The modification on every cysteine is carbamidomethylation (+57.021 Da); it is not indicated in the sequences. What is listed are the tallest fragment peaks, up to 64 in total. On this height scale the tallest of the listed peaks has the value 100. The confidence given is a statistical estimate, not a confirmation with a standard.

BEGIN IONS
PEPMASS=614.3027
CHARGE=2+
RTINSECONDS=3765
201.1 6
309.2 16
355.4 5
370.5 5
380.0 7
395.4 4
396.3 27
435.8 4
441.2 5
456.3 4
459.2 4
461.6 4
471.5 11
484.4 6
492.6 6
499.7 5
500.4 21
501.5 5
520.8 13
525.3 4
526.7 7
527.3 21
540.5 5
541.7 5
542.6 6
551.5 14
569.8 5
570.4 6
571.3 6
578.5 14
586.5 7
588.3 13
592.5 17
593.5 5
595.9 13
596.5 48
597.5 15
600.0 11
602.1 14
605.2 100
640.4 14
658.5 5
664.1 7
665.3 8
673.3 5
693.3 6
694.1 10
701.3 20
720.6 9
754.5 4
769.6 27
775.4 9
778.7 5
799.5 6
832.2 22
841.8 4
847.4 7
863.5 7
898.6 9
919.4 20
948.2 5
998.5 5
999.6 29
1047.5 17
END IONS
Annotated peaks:
309.2 y3
396.3 y4
527.3 y5
640.4 y6
769.6 y7
898.6 y8
999.6 y9
500.4 y9^2+
459.2 b4
588.3 b5
701.3 b6
919.4 b8
1047.5 b10
441.2 b4-H2O
570.4 b5-H2O
201.1 a2
673.3 a6
605.2 precursor-H2O^2+
Plausible peptides:
1. DITEEIMSGAR(+6), probability 0.99
Elemental formula: C43[13C]6H84N14O20S
Precursor error: +0.0 ppm
Explained intensity: 48%
Backbone bonds with an ion: 8 of 10
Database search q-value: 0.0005
Protein's organism: Mus musculus
Observed mass: 1226.591 Da
Order not fixed by the main ion series: D1-I2, G9-A10

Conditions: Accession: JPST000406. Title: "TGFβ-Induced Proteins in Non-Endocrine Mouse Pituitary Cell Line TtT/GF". Organism(s): Mus musculus. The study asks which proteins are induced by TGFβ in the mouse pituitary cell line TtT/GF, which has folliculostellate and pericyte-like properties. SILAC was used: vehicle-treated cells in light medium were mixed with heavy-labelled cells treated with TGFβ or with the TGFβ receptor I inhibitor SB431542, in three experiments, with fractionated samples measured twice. TtT/GF cells SILAC-labelled (light Arg/Lys vs 13C6 Arg/Lys); vehicle (light) mixed with TGFβ or SB431542 (heavy) samples; proteins fractionated into about 24 fractions; LC-MS/MS on LTQ Orbitrap. The sample: strain: TtT/GF; material: cultured cells; silac mix: vehicle (light) and SB431542 TGFβ receptor I inhibitor (heavy); fraction: fraction 2. The enzyme used for digestion was trypsin. The peptides were measured on LTQ Orbitrap. Fragment m/z values are accurate only to about 0.5.